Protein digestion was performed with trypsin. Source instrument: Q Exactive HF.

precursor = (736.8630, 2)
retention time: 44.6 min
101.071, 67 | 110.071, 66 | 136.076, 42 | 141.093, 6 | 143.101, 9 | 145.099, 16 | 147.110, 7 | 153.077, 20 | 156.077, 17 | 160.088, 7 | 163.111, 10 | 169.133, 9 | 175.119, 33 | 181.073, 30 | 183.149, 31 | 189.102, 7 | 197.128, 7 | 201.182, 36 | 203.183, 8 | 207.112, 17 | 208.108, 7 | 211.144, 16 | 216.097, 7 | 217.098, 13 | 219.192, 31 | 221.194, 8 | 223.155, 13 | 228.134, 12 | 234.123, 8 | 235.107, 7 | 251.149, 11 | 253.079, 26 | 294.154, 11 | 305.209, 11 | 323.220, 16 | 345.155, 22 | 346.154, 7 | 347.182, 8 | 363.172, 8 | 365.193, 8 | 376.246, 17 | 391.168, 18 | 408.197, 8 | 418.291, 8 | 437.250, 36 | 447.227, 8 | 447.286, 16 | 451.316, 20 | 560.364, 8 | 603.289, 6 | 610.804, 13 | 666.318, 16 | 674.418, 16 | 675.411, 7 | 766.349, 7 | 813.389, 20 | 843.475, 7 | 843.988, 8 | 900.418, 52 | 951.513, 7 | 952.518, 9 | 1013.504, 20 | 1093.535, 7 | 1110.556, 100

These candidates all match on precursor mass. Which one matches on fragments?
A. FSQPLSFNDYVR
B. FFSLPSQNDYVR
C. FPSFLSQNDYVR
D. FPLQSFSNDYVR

Select A (FSQPLSFNDYVR).

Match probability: 99%
Fragment ions: 175.119 -> y1 +R | 437.250 -> y3 +YV | 666.318 -> y5 +ND | 813.389 -> y6 +F | 900.418 -> y7 +S | 1013.504 -> y8 +L | 1110.556 -> y9 +P | 235.107 -> b2 +FS | 363.172 -> b3 +Q | 1093.535 -> y9-NH3 | 610.804 -> y10-H2O 2+ | 217.098 -> b2-H2O | 345.155 -> b3-H2O | 207.112 -> a2 | 101.071 -> imm Q | 136.076 -> imm Y